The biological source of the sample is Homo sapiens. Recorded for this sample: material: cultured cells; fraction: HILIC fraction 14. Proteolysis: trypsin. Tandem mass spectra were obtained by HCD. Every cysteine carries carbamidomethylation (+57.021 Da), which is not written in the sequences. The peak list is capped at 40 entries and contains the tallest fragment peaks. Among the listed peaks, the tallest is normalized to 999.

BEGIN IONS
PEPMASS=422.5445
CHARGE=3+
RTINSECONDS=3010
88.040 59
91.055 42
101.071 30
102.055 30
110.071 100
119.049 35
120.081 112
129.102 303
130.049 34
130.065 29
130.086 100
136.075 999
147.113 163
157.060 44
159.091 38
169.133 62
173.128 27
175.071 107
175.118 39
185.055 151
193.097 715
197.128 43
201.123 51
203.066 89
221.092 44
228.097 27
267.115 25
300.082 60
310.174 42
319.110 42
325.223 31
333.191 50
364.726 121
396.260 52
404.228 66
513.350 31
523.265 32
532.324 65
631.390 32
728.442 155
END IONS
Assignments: imm. D 88.040; y1-H2O 129.102; y1-NH3 130.086; imm. Y 136.075; y1 147.113; imm. W 159.091; int PV-CO 169.133; int DS-CO 175.071; int DS-H2O 185.055; a2 193.097; int PV 197.128; int DS 203.066; b2 221.092; int PVK 325.223; y2 333.191; y6 2+ 364.726; int PVKA 396.260; y3 404.228; y9 2+ 523.265; y4 532.324; y5 631.390; y6 728.442
Peptide matches:
1. GYDSDPVKAWK (confidence 0.99)
PTMs: none; Calculated monoisotopic mass: 1264.6088 Da; Species: Homo sapiens; Neutral mass: 1264.612 Da